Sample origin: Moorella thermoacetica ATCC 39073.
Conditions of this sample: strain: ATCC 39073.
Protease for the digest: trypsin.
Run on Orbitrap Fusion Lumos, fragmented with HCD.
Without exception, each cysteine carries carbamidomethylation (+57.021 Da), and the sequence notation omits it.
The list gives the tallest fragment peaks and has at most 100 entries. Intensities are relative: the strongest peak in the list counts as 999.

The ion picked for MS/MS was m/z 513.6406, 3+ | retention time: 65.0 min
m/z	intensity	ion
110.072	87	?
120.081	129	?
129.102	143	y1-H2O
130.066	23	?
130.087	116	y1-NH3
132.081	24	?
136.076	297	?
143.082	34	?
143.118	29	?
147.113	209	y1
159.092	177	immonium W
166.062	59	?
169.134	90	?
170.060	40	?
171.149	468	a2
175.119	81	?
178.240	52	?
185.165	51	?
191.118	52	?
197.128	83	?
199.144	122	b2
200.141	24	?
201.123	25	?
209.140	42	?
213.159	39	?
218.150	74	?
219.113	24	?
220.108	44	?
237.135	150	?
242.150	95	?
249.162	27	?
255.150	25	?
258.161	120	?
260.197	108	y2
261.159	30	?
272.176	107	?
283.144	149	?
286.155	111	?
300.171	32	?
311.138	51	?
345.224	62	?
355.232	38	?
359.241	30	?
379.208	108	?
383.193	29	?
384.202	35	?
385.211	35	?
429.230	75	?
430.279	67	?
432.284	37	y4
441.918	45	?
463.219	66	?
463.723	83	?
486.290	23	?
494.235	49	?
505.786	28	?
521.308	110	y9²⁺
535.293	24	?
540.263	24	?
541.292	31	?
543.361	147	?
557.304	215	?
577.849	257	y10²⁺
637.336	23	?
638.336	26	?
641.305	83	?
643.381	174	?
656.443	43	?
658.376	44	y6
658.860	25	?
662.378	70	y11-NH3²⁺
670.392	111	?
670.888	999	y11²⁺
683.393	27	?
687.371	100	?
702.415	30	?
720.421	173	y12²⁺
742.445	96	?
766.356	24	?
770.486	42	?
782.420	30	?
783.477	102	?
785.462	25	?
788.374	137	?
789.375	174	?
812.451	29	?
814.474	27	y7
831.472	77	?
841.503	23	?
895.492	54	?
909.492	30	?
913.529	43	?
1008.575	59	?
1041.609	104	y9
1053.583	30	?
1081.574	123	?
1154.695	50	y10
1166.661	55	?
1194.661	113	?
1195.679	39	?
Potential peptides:
- VVWLQVRPETALK (confidence 0.99)
Modifications: none; Error: +1.2 ppm; Intensity explained: 37%; Bonds covered: 9 of 12; Precursor neutral mass: 1537.900 Da; Order taken from the database: Q5-V6, P8-E9, T10-A11